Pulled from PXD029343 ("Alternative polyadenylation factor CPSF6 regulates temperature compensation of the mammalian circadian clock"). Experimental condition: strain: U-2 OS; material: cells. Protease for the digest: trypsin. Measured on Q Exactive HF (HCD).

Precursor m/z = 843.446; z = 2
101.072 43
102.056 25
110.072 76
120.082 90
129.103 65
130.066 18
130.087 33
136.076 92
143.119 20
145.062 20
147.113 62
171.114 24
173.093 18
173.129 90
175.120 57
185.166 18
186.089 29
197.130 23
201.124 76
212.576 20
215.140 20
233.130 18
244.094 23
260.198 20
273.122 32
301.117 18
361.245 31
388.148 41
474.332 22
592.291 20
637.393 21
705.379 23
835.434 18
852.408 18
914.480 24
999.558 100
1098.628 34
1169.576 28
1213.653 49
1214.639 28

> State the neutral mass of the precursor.
Evaluating 2 × (m/z − 1.00728) gives 1684.877 Da.

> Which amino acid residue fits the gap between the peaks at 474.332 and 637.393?
The gap amounts to 163.061; the matching residue is tyrosine (Y) at residue mass 163.063.

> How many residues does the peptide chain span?
Length: 16 residues.

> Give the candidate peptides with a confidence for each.
SLSGQDVGSFAYLTIK
Match probability: 99%

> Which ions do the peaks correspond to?
immonium Q = 101.07; immonium F = 120.08; y1-H2O = 129.10; y1-NH3 = 130.09; immonium Y = 136.08; int. SG = 145.06; y1 = 147.11; a2 = 173.13; int. GQ = 186.09; int. LT-H2O = 197.13; b2 = 201.12; int. LT = 215.14; int. QD = 244.09; y2 = 260.20; int. SGQ = 273.12; int. GQD = 301.12; y3 = 361.25; int. SGQD = 388.15; y4 = 474.33; y5 = 637.39; y9 = 999.56; y10 = 1098.63; y11 = 1213.65

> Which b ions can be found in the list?
b2.